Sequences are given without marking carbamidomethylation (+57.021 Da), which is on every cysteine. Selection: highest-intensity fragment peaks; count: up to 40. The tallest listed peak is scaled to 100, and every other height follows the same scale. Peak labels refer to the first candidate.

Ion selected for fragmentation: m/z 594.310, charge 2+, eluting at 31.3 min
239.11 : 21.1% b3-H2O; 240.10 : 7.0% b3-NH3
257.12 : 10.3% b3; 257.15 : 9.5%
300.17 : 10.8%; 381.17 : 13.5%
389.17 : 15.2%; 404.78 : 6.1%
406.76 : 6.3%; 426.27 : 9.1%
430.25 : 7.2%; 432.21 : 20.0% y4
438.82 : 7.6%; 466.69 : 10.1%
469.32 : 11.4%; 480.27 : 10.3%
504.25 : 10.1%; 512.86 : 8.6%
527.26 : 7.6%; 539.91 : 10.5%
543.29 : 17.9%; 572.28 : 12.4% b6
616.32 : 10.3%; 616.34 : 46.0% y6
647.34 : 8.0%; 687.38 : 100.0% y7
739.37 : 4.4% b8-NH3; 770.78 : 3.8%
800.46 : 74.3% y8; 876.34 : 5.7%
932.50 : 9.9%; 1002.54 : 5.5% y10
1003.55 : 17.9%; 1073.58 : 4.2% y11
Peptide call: NAAMIALAGAER [near certain]
Mods: none | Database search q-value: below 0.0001 | From protein: tRNA N6-adenosine threonylcarbamoyltransferase (tsaD, Q9ABZ9) | Location: 317-328 | Taxon: Caulobacter vibrioides | Specificity: one end was not made by the enzyme | Order not fixed by the main ion series: L7-A8, G9-R12

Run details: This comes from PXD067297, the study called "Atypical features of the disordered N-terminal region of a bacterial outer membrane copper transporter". The sample material stems from Caulobacter vibrioides NA1000. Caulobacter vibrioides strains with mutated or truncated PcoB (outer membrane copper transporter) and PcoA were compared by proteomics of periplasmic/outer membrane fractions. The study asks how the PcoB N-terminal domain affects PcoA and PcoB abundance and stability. Recorded for this sample: strain: NA1000; medium: PYE. Digested with trypsin. The instrument used was timsTOF Pro.